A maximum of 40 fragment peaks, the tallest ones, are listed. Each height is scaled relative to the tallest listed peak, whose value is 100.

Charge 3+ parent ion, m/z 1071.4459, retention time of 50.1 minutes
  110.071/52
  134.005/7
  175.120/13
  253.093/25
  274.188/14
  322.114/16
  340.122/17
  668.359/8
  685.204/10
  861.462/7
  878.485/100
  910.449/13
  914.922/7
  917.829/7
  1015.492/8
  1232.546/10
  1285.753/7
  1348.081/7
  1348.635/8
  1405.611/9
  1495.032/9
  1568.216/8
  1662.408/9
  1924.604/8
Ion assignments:
175.120: y1 +R
274.188: y2 +V
878.485: y8
910.449: y15^2+
340.122: b3 +SDH
685.204: b6 +DDD
861.462: y8-NH3
322.114: b3-H2O
253.093: int. DH
110.071: H immonium
Peptide matches:
1. SDHDDDGYEM(+15.99)PDREEFQHDPLGHAEVR 90%
Modifications: oxidation on M10; Precursor error: -0.5 ppm; Matched intensity: 70%; Cleavages seen: 6 of 26

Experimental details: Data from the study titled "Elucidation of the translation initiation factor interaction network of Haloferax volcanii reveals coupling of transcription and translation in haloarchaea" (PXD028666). The sample material stems from Haloferax volcanii. Nickel-chelating Sepharose affinity eluates dialyzed, trypsin digested, C18 desalted; nanoLC on 50 cm C18 column, Orbitrap Velos Pro, data-dependent CID or HCD MS/MS; Proteome Discoverer SEQUEST search. Conditions of this sample: material: cytoplasmic extract, nickel affinity eluate; extract: His6-tag co-affinity isolation, tryptic digest. Protein cleavage by trypsin. Acquired on LTQ Orbitrap Velos with HCD.